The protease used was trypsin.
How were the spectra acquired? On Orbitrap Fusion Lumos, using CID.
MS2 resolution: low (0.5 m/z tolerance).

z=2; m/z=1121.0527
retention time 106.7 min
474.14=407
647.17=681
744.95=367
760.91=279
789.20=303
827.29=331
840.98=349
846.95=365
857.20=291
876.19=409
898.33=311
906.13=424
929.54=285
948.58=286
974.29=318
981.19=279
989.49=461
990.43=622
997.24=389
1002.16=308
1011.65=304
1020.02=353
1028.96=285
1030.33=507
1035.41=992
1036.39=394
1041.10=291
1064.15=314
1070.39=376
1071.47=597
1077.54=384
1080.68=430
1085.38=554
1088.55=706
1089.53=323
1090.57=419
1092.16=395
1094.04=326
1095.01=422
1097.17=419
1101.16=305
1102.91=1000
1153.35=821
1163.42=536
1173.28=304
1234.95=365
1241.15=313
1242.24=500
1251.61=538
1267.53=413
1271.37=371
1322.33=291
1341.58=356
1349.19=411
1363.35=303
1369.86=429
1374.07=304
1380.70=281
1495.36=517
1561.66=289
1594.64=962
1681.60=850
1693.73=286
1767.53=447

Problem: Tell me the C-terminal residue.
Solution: R = arginine.

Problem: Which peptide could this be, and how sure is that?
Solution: GYEVVVVDNLYNSSEVALDR, confident, 99%

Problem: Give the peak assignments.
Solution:
- y4+, 474.14
- y7+ +SEV, 789.20
- y8+ +S, 876.19
- y9+ +N, 990.43
- y10+ +Y, 1153.35
- y12+ +NL, 1380.70
- y13+ +D, 1495.36
- y14+ +V, 1594.64
- y15+ +V, 1693.73
- b6+, 647.17
- b10+, 1088.55
- b11+ +Y, 1251.61
- b16+, 1767.53
- b10+ isotope, 1089.53

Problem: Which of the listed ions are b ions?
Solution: b6, b10, b11 and b16.